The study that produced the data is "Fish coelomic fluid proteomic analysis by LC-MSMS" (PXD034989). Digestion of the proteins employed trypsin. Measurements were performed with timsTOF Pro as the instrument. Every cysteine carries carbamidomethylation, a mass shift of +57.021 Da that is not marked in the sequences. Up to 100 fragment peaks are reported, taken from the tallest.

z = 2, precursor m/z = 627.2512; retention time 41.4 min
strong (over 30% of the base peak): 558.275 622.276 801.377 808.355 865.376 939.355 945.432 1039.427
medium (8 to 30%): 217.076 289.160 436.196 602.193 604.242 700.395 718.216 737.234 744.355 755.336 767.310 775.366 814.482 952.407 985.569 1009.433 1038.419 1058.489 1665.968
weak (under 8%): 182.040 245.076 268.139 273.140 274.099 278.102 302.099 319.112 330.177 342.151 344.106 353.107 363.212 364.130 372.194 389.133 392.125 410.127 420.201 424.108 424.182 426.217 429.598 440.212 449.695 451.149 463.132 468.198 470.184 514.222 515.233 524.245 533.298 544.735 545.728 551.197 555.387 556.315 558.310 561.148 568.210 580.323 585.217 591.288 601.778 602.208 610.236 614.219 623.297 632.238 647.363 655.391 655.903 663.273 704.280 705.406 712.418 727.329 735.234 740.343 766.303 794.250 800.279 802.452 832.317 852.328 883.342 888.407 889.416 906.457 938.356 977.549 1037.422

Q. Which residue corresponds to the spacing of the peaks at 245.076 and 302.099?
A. Delta = 57.023; match: glycine (G) (residue mass 57.021).

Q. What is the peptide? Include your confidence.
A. DEGSGWWM[Oxidation]NR
Posterior probability: 99%

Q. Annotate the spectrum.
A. 245.076 -> b2, 289.160 -> y2, 302.099 -> b3, 389.133 -> b4, 436.196 -> y3, 468.198 -> y7-NH3++, 558.275 -> y4-CH4SO, 614.219 -> b6-H2O, 622.276 -> y4, 744.355 -> y5-CH4SO, 801.377 -> y6-CH4SO, 808.355 -> y5, 865.376 -> y6, 888.407 -> y7-CH4SO, 945.432 -> y8-CH4SO, 952.407 -> y7, 1009.433 -> y8

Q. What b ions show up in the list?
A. b2, b3 and b4.

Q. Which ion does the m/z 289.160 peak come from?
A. m/z 289.160 is identified as y2, representing the last 2 residues (NR), charge 1+.